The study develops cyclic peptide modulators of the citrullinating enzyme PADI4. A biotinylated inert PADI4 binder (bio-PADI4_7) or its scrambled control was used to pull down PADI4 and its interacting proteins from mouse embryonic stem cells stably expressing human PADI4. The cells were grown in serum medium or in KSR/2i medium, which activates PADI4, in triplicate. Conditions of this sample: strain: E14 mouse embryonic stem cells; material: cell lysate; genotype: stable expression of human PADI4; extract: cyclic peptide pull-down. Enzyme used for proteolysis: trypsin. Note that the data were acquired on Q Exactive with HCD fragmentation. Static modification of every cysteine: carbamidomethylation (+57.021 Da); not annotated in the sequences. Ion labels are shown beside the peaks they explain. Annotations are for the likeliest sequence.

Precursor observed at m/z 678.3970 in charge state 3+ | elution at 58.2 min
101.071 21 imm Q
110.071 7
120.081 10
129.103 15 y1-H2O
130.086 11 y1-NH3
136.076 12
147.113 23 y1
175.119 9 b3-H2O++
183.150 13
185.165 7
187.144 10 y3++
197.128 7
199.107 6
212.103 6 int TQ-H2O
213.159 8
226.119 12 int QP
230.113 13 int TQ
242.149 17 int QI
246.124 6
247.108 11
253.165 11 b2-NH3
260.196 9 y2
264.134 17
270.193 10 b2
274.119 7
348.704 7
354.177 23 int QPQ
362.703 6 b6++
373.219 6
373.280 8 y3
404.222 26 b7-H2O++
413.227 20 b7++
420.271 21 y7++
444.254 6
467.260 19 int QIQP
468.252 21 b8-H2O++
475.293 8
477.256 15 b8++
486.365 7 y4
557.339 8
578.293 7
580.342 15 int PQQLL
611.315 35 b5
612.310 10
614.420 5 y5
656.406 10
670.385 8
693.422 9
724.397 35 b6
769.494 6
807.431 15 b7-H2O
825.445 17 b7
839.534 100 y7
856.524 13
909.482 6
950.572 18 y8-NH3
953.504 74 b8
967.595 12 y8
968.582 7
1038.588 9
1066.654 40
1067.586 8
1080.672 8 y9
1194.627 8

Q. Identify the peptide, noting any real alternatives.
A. LRPEDITQIQPQQLLLK
Confidence: confident

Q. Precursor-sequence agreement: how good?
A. The expected m/z is 678.3966, making the error +0.5 ppm.